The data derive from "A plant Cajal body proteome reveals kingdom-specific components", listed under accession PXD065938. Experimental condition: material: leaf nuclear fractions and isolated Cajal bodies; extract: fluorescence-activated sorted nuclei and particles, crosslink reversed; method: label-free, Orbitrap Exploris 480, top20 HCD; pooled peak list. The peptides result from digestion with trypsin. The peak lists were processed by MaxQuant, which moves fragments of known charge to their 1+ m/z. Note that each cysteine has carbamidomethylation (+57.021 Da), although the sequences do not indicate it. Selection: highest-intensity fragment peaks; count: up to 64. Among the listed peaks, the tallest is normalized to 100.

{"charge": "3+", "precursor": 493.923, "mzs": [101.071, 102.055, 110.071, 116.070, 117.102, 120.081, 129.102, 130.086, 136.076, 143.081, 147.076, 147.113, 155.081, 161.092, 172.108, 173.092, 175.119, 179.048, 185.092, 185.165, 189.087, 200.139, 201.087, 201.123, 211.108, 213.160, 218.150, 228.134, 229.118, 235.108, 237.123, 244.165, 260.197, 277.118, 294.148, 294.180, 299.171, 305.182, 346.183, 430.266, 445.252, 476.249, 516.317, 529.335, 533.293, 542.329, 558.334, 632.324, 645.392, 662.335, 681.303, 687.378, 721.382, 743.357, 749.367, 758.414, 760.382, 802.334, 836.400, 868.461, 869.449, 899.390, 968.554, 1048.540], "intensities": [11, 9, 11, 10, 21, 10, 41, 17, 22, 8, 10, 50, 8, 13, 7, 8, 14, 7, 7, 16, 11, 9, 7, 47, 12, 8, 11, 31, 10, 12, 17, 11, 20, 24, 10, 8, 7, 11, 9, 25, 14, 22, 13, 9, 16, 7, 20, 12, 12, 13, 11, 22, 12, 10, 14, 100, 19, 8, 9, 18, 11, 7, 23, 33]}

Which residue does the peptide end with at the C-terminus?
Lysine, symbol K.

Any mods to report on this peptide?
No, none.

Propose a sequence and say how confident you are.
LKESVSSSEDISAK
ID confidence: confident
Close rivals: none close

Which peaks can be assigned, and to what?
102.055 immonium E
129.102 y1-H2O
130.086 y1-NH3
147.113 y1
200.139 y2-H2O
201.123 y2-NH3
218.150 y2
305.182 y3
533.293 y5
662.335 y6
749.367 y7
836.400 y8